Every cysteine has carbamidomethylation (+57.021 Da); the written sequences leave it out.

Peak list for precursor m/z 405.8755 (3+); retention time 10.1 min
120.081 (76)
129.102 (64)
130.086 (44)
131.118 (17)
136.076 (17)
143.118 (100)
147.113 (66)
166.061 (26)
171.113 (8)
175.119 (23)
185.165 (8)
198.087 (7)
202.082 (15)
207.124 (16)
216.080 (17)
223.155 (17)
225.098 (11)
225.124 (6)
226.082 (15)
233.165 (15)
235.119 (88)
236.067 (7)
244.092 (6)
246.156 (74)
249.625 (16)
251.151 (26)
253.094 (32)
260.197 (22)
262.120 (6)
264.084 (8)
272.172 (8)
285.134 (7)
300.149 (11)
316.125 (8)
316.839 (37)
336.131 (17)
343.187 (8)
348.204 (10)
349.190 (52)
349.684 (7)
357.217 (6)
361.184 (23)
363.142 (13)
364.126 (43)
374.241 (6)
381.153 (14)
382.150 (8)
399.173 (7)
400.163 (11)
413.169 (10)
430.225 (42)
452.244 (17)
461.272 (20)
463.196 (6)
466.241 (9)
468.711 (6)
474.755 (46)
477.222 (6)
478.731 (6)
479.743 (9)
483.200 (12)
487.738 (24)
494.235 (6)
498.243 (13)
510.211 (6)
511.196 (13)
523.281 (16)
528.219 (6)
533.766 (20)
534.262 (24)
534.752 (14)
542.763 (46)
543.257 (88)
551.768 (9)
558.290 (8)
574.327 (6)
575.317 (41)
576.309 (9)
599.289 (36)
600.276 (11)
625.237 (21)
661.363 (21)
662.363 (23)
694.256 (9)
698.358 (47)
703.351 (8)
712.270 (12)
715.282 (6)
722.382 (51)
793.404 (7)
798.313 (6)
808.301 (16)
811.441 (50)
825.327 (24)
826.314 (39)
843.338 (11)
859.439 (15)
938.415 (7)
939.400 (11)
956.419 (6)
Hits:
1. IQDHFNSNIK (99%)
PTMs: none; Molecular formula: C53H82N16O17; Monoisotopic mass: 1214.6044 Da; Precursor error: +0.2 ppm; Share of listed intensity explained: 34%; Bonds covered: 9 of 9; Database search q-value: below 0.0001; Protein's organism: Mus musculus; Measured neutral mass: 1214.605 Da; Residues whose order the peaks leave open: none
Fragment assignments: 120.081: imm. F, 129.102: y1-H2O, 130.086: y1-NH3, 147.113: y1, 225.124: b2-NH3, 260.197: y2, 316.125: internal NSN, 357.217: y3-NH3, 374.241: y3, 381.153: internal QDH, 400.163: internal DHF, 430.225: y7²⁺, 461.272: y4, 463.196: internal FNSN, 466.241: a4, 478.731: y8-H2O²⁺, 487.738: y8²⁺, 494.235: b4, 528.219: internal QDHF, 542.763: y9-H2O²⁺, 543.257: y9-NH3²⁺, 551.768: y9²⁺, 558.290: y5-NH3, 575.317: y5, 722.382: y6, 859.439: y7, 938.415: b8-H2O, 939.400: b8-NH3, 956.419: b8
Probable second peptide in the scan: GIPHLVTHDAR, charge 3, m/z 405.89; its peaks: 171.113: b2, 175.119: y1, 246.156: y2, 361.184: y3, 498.243: y4, 599.289: y5, 698.358: y6, 811.441: y7

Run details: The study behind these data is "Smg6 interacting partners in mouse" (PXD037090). The sample is from Mus musculus. Conditions of this sample: material: chromatoid body from testis; genotype: control (Smg6 floxed, Ngn3-Cre negative); extract: DDX4 immunoprecipitation (chromatoid body isolation). Proteins were digested with trypsin. Instrument: LTQ Orbitrap Elite, HCD.